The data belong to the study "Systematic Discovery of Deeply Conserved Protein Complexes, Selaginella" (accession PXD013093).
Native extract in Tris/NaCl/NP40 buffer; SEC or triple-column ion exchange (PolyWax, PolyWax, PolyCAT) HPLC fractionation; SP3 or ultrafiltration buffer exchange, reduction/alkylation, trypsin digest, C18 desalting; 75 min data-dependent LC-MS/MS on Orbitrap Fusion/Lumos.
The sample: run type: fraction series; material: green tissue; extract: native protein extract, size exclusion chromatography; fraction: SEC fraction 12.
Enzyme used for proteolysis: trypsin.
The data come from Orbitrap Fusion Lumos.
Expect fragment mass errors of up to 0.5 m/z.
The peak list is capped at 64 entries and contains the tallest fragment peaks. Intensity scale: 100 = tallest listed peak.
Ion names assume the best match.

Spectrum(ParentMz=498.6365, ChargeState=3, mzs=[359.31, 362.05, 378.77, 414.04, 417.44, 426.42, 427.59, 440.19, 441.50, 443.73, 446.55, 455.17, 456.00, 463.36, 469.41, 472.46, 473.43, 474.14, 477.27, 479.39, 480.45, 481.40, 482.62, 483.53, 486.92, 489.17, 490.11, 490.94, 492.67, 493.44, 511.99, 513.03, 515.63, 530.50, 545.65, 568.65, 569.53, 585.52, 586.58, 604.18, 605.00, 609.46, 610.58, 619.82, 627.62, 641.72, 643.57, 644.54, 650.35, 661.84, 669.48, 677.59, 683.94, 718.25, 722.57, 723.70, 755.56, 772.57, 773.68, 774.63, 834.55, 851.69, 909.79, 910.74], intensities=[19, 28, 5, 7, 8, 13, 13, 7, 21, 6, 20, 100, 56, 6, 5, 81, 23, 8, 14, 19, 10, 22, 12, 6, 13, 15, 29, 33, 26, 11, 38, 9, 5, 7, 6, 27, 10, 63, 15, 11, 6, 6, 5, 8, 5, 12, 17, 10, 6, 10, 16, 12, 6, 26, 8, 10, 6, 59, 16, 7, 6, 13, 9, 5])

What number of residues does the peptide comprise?
Residue count: 12.

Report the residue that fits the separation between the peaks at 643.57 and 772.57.
The two peaks differ by 129.00; this matches glutamate (E), residue mass 129.04.

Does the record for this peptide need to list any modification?
None to report.

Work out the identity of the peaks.
455.17 b7(2+), 472.46 y4, 585.52 y5, 772.57 b6, 511.99 b8(2+), 362.05 y6(2+), 568.65 b9(2+), 473.43 y4+i, 359.31 y3, 643.57 b5, 773.68 b6+i, 669.48 y11(2+), 586.58 y5+i, 426.42 y7(2+), 851.69 y7, 604.18 b10(2+), 722.57 y6, 755.56 b6-NH3, 834.55 y7-NH3

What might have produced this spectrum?
RPYIIEHLLAIR
Match confidence: high, 99%

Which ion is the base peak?
Ion b7(2+) is the peak at m/z 455.17: the first 7 residues (RPYIIEH), charge 2+.

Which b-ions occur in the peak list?
b5, b6, b7, b8, b9 and b10.

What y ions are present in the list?
y3, y4, y5, y6, y7 and y11.

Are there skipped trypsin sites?
There are none.